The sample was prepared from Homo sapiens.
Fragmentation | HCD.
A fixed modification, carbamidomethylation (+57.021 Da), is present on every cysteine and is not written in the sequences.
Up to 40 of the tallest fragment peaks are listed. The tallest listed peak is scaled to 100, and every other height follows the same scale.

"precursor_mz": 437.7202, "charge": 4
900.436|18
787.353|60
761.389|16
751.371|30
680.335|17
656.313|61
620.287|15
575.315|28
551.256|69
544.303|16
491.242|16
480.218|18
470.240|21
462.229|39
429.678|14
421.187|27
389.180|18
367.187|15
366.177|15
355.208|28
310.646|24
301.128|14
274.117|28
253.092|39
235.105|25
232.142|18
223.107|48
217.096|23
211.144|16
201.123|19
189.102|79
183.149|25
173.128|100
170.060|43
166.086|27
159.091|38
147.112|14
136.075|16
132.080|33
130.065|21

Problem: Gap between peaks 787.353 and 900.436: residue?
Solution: Subtraction gives 113.083, which matches the residue mass of leucine or isoleucine (L/I) (113.084).

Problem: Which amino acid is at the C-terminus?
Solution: K = lysine.

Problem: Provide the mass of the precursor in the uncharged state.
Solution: A neutral mass of 1746.852 Da follows from (m/z − 1.00728) × 4.

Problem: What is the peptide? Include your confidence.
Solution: SIDHLNAPLMWDHAK
Conf.: very strong
Not ruled out: none close

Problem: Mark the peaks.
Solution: 147.112 is y1 | 355.208 is y3 | 656.313 is y5 | 787.353 is y6 | 900.436 is y7 | 201.123 is b2 | 680.335 is b6 | 751.371 is b7 | 367.187 is b7-18^2+ | 173.128 is a2 | 366.177 is internal IDH | 480.218 is internal DHLN | 159.091 is imm(W)

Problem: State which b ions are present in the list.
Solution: b2, b6 and b7.

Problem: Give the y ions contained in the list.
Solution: y1, y3, y5, y6 and y7.

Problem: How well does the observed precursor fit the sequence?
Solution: m/z calculated: 437.7201. Resulting error: +0.3 ppm.

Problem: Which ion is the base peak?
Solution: At m/z 173.128: a2, corresponding to the first 2 residues (SI), charge 1+, minus CO.